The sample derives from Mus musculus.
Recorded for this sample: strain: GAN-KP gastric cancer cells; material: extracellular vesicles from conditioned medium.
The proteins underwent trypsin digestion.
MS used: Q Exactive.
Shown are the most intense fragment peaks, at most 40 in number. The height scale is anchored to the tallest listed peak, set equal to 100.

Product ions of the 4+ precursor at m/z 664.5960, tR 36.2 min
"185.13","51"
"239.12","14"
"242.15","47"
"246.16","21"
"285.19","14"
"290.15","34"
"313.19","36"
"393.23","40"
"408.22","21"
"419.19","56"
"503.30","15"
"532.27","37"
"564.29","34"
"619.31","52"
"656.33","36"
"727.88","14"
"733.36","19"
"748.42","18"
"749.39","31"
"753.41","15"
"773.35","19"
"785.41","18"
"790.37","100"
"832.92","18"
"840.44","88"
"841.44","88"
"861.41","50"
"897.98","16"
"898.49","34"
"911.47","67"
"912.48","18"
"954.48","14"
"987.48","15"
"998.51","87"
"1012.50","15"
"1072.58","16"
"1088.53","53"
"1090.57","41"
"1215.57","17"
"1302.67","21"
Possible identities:
1. LAGALAHNPNSGLHTINLAGNSLEDR: 99%
Modifications: none; Calculated mass: 2654.3525 Da; Mass error: +0.9 ppm; Intensity explained: 59%; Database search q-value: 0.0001; Protein: F-actin-uncapping protein LRRC16A (Carmil1, Q6EDY6); Protein positions: 266-291; Organism: Mus musculus; Measured neutral mass: 2654.355 Da; Order not shown by the fragments: L1-A2, L5-N8, P9-H14, G20-N21, D25-R26
Assigned peaks: 185.13 is b2, 239.12 is internal-HT, 242.15 is b3, 285.19 is a4, 290.15 is y2, 313.19 is b4, 393.23 is internal-ALAH, 419.19 is y3, 532.27 is y4, 619.31 is y5, 727.88 is b15++, 748.42 is b8, 773.35 is y7-NH3, 790.37 is y7, 832.92 is b17-NH3++, 841.44 is b17++, 861.41 is y8, 897.98 is b18++, 898.49 is b18++ isotope, 954.48 is y18++, 1088.53 is y10, 1302.67 is y12